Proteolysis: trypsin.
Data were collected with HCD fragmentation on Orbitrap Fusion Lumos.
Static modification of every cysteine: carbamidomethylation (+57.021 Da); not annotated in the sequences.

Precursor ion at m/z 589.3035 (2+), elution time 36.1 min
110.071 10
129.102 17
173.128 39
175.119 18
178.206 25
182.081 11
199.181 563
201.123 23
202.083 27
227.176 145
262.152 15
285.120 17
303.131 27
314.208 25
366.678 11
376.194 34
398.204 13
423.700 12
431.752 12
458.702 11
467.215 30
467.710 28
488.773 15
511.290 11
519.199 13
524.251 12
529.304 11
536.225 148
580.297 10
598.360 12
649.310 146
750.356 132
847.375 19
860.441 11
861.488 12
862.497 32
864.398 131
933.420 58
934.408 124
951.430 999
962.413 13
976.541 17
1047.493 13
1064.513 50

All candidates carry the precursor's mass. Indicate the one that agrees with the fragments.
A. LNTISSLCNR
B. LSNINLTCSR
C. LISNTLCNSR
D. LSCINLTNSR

Candidate C.

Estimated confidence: 0.99
Annotated peaks: 173.13: internal IS-CO, 175.12: y1, 199.18: a2, 201.12: internal IS, 202.08: internal SN, 227.18: b2, 262.15: y2, 285.12: internal SNT-H2O, 303.13: internal SNT, 314.21: b3, 366.68: y6-H2O++, 376.19: y3, 423.70: y7-H2O++, 467.22: y8-H2O++, 467.71: y8-NH3++, 511.29: b5-H2O, 519.20: y4-NH3, 524.25: y9-NH3++, 529.30: b5, 536.23: y4, 580.30: precursor-H2O++, 649.31: y5, 750.36: y6, 847.38: y7-NH3, 864.40: y7, 933.42: y8-H2O, 934.41: y8-NH3, 951.43: y8, 1047.49: y9-NH3, 1064.51: y9